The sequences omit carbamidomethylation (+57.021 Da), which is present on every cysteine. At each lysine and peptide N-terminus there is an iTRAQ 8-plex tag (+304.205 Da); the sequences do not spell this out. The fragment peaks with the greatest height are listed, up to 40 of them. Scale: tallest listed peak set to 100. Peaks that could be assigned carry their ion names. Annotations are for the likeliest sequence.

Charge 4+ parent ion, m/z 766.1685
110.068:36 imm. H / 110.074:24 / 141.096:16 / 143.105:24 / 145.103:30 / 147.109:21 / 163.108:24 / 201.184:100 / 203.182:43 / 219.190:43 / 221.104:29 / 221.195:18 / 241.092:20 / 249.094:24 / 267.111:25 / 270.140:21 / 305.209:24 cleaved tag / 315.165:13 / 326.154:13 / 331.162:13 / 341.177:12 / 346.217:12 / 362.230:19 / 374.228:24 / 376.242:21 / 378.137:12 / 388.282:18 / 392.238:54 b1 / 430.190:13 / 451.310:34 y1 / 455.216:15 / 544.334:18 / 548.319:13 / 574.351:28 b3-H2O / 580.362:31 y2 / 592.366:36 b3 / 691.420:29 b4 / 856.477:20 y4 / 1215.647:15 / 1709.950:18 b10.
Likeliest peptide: SVTVTQKVEEHEETFEEK [highly likely]
Monoisotopic mass: 3060.6383 Da | Precursor mass error: +2.1 ppm | Matched intensity: 31% | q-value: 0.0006 | Protein match: Neurofilament medium polypeptide (Nefm, P12839) | Location: 806-823 | Species: Rattus norvegicus | Observed mass: 3060.645 Da | Stretches of unproven order: V2-T3, T5-E10, H11-T14, F15-E16

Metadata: Origin (species): Rattus norvegicus. Experimental condition: strain: Sprague-Dawley; material: whole brain tissue; time: 24 h after surgery; mixed groups: cecal ligation and puncture sepsis and sham surgery. enzyme=trypsin. Mass spectrometer: TripleTOF 5600.